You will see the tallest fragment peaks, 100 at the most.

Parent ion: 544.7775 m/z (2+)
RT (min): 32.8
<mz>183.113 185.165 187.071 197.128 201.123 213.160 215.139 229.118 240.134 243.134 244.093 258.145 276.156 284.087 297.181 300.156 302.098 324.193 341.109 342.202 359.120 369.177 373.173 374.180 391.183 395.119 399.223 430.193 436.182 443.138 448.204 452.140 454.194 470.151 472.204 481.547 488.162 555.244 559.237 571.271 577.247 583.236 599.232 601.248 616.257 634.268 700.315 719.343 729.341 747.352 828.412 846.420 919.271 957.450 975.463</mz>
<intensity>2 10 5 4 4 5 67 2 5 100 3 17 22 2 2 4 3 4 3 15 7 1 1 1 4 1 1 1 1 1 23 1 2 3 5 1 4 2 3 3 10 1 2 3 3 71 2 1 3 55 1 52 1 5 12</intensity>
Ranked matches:
1) LEVLGEGDEK (secure)
PTMs: none | Calculated monoisotopic mass: 1087.5397 Da | Precursor mass error: +0.7 ppm | Cleavages seen: 8 of 9 | Source protein: Hemagglutinin-related protein (CT0068, Q8KGA0) | Protein positions: 59-68 | Protein's organism: Chlorobaculum tepidum | Precursor neutral mass: 1087.540 Da | Stretches of unproven order: E9-K10
Interpreted peaks:
| m/z | ion |
|---|---|
| 185.165 | internal VL-28 |
| 187.071 | internal GE |
| 201.123 | internal EV-28 |
| 213.160 | internal VL |
| 215.139 | a(2) |
| 229.118 | internal EV |
| 243.134 | b(2) |
| 244.093 | internal GEG |
| 258.145 | y(2)-18 |
| 276.156 | y(2) |
| 284.087 | internal EGD-18 |
| 300.156 | internal LGE |
| 302.098 | internal EGD |
| 324.193 | b(3)-18 |
| 342.202 | b(3) |
| 359.120 | internal GEGD |
| 373.173 | y(3)-18 |
| 374.180 | y(7)^2+ |
| 391.183 | y(3) |
| 399.223 | internal EVLG |
| 430.193 | y(4)-18 |
| 448.204 | y(4) |
| 559.237 | y(5)-18 |
| 577.247 | y(5) |
| 616.257 | y(6)-18 |
| 634.268 | y(6) |
| 729.341 | y(7)-18 |
| 747.352 | y(7) |
| 828.412 | y(8)-18 |
| 846.420 | y(8) |
| 957.450 | y(9)-18 |
| 975.463 | y(9) |

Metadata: This sample is of Chlorobaculum tepidum TLS origin. Experimental condition: material: extracellular sulfur globules; time: 40 hours post incubation. The digesting enzyme was trypsin. Fragmentation: HCD.